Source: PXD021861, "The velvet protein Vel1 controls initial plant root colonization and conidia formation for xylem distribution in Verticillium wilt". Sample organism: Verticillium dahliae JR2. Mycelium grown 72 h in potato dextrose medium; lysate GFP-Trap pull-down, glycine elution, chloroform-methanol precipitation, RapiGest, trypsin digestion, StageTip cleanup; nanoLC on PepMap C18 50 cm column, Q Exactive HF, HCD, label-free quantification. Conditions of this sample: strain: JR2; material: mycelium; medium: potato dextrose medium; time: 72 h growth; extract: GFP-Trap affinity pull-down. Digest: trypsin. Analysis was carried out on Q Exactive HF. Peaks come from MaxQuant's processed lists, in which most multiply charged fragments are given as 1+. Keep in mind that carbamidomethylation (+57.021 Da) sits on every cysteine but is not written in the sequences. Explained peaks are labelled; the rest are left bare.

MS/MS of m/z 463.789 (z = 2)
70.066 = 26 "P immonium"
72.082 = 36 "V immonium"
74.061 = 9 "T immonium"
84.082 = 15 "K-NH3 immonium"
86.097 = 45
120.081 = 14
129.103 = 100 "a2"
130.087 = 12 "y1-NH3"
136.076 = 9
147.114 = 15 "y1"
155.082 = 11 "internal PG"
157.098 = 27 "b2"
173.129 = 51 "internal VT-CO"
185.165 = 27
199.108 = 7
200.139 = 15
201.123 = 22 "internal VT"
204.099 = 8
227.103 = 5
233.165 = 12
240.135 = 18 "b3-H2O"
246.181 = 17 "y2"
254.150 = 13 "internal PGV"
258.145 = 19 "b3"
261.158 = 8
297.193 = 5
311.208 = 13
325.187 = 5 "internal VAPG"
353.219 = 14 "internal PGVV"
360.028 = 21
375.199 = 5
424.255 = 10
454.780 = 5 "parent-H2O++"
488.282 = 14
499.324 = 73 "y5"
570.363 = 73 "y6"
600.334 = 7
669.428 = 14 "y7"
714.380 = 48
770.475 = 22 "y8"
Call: GVTVAPGVVK
Estimated confidence: confident, 99%
Formula: C42H75N11O12
Explained intensity: 69%
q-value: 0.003
Measured neutral mass: 925.563 Da